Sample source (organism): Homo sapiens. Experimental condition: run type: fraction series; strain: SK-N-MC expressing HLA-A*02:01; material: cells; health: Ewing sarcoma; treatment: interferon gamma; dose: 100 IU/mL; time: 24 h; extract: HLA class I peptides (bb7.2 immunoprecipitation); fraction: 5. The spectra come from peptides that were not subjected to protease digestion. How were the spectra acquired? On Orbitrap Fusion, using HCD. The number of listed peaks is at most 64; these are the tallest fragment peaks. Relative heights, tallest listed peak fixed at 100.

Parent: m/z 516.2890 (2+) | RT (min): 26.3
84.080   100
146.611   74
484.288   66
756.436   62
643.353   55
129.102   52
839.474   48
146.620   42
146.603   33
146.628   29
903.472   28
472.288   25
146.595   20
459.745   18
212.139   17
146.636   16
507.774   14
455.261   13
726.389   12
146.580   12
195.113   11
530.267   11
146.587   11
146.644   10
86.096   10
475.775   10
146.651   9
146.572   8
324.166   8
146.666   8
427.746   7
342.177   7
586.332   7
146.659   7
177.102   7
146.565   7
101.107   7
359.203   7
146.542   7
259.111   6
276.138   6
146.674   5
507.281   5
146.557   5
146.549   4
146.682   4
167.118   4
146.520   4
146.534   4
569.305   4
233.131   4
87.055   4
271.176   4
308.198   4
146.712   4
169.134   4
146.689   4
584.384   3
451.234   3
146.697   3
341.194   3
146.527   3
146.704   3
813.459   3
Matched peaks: 472.288: y4, 586.332: y5, 643.353: y6, 756.436: y7, 903.472: y8, 276.138: b2, 271.176: y2-NH3, 455.261: y4-NH3, 569.305: y5-NH3, 839.474: y8-CH4SO, 212.139: b2-CH4SO, 259.111: b2-NH3, 101.107: a1, 484.288: parent-CH4SO^2+, 507.281: parent-H2O^2+, 507.774: parent-NH3^2+, 341.194: internal PSR, 84.080: Imm-K-NH3, 86.096: Imm-L/I, 87.055: Imm-N
Shortlist:
1. KM[+15.9949]LGNPSRL	99%
Mods: oxidation on M2
Elemental formula: C43H78N14O13S
Calculated mass: 1030.5594 Da
Matched intensity: 49%
Protein match: Peptidyl-prolyl cis-trans isomerase FKBP8 (FKBP8, Q14318)
Position in protein: 366-374
Taxon: Homo sapiens